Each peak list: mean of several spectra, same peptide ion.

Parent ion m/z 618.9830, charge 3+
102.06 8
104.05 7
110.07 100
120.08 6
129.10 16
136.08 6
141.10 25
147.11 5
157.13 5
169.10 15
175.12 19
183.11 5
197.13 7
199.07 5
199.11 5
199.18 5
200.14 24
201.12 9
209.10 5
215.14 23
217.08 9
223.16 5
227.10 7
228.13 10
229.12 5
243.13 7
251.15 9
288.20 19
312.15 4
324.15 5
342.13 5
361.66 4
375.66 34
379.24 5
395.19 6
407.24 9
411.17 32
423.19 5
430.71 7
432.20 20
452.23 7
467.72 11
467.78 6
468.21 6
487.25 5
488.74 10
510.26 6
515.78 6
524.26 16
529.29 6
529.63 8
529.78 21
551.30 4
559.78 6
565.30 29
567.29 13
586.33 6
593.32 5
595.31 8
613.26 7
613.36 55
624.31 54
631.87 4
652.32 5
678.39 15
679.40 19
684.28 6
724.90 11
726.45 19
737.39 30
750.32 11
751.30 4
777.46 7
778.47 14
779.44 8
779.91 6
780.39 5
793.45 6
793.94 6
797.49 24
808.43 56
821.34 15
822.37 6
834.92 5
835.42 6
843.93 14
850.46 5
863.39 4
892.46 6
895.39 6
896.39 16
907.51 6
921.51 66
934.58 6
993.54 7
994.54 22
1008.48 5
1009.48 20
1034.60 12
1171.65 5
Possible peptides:
1. APEDDGVHIIAIGGTSFR, 99%
Elemental formula: C81H127N23O27
Order taken from the database: E3-V7, T15-F17
Matched peaks:
175.12 y1+
510.26 y4+
567.29 y5+
624.31 y6+
737.39 y7+
808.43 y8+
921.51 y9+
1034.60 y10+
1171.65 y11+
586.33 y11++
843.93 y16++
892.46 y17++
595.31 y17+++
169.10 b2+
684.28 b7+
821.34 b8+
411.17 b8++
467.72 b9++
524.26 b10++
559.78 b11++
834.92 y16-H2O++
835.42 y16-NH3++
141.10 a2+
199.11 int. PE-CO
223.16 int. HI-CO
227.10 int. PE
228.13 int. IGG
251.15 int. HI
342.13 int. PED
407.24 int. GVHI
102.06 Imm-E
110.07 Imm-H
120.08 Imm-F

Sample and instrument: Sample from Escherichia coli. Fragment ions were generated by HCD.